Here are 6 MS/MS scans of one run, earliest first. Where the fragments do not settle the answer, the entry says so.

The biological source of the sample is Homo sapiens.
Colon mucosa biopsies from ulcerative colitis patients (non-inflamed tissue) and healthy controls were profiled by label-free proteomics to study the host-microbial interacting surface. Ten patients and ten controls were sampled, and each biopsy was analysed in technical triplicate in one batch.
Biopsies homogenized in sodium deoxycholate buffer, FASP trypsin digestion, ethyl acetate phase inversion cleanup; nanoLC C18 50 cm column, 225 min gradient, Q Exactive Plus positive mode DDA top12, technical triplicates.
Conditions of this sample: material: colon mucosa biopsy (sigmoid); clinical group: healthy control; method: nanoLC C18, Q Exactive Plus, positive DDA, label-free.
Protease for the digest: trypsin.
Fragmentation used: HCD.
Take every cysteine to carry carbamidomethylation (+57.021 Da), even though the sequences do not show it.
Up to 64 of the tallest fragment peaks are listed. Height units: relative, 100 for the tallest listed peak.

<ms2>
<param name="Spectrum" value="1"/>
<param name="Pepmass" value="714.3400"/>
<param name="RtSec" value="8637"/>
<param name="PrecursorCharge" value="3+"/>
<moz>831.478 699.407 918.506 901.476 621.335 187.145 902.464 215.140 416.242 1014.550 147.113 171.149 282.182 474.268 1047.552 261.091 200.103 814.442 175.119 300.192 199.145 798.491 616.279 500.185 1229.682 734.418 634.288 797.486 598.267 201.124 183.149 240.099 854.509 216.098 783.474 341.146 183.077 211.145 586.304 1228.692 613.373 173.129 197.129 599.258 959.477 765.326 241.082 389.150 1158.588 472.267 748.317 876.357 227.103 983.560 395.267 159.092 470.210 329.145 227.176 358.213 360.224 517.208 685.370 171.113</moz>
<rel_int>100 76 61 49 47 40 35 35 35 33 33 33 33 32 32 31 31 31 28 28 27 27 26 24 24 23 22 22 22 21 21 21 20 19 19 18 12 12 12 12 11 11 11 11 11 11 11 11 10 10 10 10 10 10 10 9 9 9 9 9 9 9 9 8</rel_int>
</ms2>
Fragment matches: 147.113 y1, 216.098 b2, 329.145 internal EAQ, 358.213 internal PLF, 360.224 y3, 416.242 y7²⁺, 474.268 y4, 517.208 b5-H2O, 616.279 b6-H2O, 621.335 y5, 634.288 b6, 685.370 internal PLFNNV, 734.418 y6, 765.326 b7, 814.442 y7-NH3, 831.478 y7, 876.357 b8-H2O, 901.476 y8-NH3, 918.506 y8, 1047.552 y9, 1158.588 y10-NH3
Possible peptides: {"QSSMTVMEAQESPLFNNVK isolated at M+1": "likely", "QSSMTVMEAQ[Deamidated]ESPLFNNVK": "unlikely"}
Organism: Homo sapiens

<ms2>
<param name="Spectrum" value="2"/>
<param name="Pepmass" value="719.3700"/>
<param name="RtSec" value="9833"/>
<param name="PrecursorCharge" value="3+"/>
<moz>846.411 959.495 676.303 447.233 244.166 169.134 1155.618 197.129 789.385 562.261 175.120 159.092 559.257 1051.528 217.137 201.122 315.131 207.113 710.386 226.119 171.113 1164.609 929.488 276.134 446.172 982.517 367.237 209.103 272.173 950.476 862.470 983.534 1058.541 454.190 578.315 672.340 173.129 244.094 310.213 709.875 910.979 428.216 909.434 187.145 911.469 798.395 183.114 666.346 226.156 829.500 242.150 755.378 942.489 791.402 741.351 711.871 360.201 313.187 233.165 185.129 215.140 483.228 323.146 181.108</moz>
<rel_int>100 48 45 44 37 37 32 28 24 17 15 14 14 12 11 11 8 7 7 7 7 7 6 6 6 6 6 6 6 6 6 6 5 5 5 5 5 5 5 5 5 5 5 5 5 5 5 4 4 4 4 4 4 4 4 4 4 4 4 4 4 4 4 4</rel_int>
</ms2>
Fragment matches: 169.134 internal PV-CO, 171.113 internal IG, 173.129 internal TV-CO, 175.120 y1, 183.114 internal TV-H2O, 185.129 internal AI, 187.145 internal IT-CO, 197.129 internal PV, 201.122 internal TV, 215.140 internal IT, 217.137 a2, 226.119 internal GAP, 244.094 internal DQ, 310.213 internal PVI, 313.187 internal QAI, 315.131 internal DQA, 360.201 y4, 367.237 internal PVIG, 428.216 internal DQAI, 446.172 internal MDQA, 447.233 y5, 559.257 b5, 562.261 y6, 578.315 y12²⁺, 672.340 b6, 676.303 y7, 755.378 b7-H2O, 789.385 y8, 846.411 y9, 911.469 b9-H2O, 929.488 b9, 959.495 y10, 1155.618 y12
Possible peptides: {"IMDQAITVGAPVIGLNDSGGAR isolated at M+1": "probable"}
PTMs: none | Matched intensity: 72% | Organism: Homo sapiens

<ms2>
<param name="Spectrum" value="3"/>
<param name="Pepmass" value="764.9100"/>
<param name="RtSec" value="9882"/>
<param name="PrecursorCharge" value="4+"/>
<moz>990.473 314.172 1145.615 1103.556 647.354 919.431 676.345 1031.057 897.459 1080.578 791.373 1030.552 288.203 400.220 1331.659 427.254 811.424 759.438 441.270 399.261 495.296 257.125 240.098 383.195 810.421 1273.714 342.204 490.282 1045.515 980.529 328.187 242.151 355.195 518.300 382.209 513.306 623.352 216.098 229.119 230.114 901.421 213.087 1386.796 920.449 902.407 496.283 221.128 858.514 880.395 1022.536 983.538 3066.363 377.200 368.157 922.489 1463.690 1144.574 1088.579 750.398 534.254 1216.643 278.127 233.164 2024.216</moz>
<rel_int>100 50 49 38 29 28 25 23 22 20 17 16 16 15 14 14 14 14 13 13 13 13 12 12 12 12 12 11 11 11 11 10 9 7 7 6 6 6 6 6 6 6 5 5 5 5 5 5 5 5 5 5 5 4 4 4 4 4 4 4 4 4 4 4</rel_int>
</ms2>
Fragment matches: 213.087 b2-NH3, 230.114 b2, 288.203 y2, 382.209 b4-H2O, 383.195 b4-NH3, 400.220 b4, 495.296 b5-H2O, 496.283 b5-NH3, 513.306 b5, 518.300 y4, 623.352 b6-H2O, 759.438 y6, 858.514 y7, 980.529 y17²⁺, 1022.536 y18-NH3²⁺, 1031.057 y18²⁺, 1080.578 y19²⁺, 1145.615 y10, 1273.714 y11, 1386.796 y12
Possible peptides: {"QTAVLQQQVTVN[Deamidated]TEELKGTEVQLTELR": "likely", "QTAVLQQQ[Deamidated]VTVNTEELKGTEVQLTELR": "unlikely", "QTAVLQQ[Deamidated]QVTVNTEELKGTEVQLTELR": "unlikely", "QTAVLQQQVTVNTEELKGTEVQLTELR isolated at M+1": "unlikely"}
Organism: Homo sapiens

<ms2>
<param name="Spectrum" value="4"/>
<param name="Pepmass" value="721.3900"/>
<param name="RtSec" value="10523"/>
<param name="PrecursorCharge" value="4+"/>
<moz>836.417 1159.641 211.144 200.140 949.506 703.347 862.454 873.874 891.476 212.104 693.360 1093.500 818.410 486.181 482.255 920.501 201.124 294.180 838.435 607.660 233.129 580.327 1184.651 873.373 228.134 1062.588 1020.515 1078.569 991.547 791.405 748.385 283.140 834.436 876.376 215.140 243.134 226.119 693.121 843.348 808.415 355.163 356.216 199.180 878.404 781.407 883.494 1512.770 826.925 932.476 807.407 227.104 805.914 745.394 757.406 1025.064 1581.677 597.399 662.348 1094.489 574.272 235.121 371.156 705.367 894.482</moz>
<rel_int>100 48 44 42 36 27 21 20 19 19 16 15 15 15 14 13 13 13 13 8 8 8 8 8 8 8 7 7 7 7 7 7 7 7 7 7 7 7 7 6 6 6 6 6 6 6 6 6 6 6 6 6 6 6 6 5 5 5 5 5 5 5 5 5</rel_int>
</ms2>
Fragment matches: 211.144 b2, 294.180 y2, 355.163 internal PEQ, 356.216 internal LEL, 371.156 internal PSGE, 482.255 y4, 486.181 internal PSGED, 580.327 y10²⁺, 818.410 y7-H2O, 836.417 y7, 876.376 b8, 932.476 y8-NH3, 949.506 y8, 1062.588 y9, 1159.641 y10
Possible peptides: {"LPSGEDYNLKLELLHPIIPEQSTFK isolated at M+1": "possible", "LPSGEDYN[Deamidated]LKLELLHPIIPEQSTFK": "unlikely"}
Organism: Homo sapiens

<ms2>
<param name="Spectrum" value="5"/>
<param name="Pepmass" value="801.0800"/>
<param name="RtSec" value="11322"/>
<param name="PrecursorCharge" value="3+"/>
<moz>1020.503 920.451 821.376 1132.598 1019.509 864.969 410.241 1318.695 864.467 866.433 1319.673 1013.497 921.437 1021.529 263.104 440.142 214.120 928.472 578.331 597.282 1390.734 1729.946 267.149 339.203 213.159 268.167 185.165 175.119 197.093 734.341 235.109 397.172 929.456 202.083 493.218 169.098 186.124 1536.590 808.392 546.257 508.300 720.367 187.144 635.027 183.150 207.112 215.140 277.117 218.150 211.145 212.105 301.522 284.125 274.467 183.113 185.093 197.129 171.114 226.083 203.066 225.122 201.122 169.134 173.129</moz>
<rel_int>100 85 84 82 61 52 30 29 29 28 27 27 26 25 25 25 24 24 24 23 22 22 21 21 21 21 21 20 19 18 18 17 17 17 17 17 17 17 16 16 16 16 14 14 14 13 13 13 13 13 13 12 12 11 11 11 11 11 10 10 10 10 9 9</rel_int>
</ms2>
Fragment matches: 175.119 y1, 186.124 a2, 197.093 b2-NH3, 214.120 b2, 268.167 internal GIP, 284.125 b3-NH3, 339.203 internal PGLA, 410.241 internal PGLAA, 597.282 y5, 734.341 y6, 821.376 y7, 864.467 y17²⁺, 864.969 y17²⁺ M+1, 1019.509 y9, 1132.598 y10, 1318.695 y12
Possible peptides: {"VNSDSGIPGLAASVLVVSHGAYMR isolated at M+1": "possible", "VN[Deamidated]SDSGIPGLAASVLVVSHGAYMR": "possible"}
Organism: Homo sapiens

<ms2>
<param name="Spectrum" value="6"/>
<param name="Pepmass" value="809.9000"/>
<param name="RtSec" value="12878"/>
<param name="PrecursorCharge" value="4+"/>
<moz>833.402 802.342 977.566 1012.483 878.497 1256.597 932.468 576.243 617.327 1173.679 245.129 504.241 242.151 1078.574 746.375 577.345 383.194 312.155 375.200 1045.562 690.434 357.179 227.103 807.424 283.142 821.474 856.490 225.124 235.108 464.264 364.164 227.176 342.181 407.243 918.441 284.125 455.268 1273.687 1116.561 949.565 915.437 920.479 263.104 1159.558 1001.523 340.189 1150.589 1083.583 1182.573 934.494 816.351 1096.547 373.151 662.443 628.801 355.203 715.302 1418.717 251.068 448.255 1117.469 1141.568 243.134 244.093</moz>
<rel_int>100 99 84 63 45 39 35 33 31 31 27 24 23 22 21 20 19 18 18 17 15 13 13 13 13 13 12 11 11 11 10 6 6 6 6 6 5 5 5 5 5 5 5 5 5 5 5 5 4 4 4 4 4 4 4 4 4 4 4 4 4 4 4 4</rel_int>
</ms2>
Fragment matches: 225.124 b2-NH3, 242.151 b2, 340.189 internal PEI, 357.179 b3, 364.164 internal HPE, 375.200 y3, 504.241 b4, 617.327 y5, 746.375 y6, 833.402 y7, 915.437 y8-NH3, 932.468 y8, 1045.562 y9, 1273.687 y11
Possible peptides: {"LQDFYDSTAGKFNHPEIVQ[Deamidated]LVSELEAER": "possible", "LQDFYDSTAGKFN[Deamidated]HPEIVQLVSELEAER": "unlikely", "LQDFYDSTAGKFNHPEIVQLVSELEAER isolated at M+1": "unlikely"}
Organism: Homo sapiens